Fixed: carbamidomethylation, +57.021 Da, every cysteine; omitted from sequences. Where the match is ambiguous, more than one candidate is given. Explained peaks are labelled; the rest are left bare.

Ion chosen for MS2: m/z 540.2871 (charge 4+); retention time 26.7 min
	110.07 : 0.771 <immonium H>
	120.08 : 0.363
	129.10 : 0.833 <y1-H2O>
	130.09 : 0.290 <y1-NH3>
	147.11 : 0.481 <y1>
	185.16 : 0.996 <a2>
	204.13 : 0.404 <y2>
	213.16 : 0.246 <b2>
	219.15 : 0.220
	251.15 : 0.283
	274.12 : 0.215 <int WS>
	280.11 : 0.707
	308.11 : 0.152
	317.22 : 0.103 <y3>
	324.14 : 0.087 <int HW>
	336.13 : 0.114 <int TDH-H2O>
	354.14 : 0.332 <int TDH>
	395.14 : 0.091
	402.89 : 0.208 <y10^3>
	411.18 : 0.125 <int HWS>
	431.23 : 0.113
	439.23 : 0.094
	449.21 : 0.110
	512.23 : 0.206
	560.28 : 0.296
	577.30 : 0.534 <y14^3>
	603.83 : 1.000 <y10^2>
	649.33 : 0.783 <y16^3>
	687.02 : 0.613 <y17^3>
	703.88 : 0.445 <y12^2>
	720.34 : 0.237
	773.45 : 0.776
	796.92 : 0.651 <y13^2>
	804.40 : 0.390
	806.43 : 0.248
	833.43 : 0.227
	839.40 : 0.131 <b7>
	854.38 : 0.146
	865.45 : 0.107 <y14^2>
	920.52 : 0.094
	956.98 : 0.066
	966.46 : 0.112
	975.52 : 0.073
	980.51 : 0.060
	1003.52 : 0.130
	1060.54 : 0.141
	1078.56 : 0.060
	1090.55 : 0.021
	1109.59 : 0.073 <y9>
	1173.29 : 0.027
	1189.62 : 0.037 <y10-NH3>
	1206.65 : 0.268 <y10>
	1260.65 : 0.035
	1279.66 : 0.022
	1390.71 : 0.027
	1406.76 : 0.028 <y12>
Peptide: VLTDHWSIPYKREESLGK
Match confidence: 99%
Error: -1.2 ppm | Bonds covered: 11 of 17 | Protein match: Ubiquitin carboxyl-terminal hydrolase 24 (USP24, Q9UPU5) | Protein positions: 135-152 | Taxon: Homo sapiens

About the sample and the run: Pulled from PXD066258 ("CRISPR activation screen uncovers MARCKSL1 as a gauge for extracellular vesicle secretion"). Sampled organism(s): Homo sapiens. The enzyme used for digestion was trypsin. Tandem mass spectra were obtained by HCD.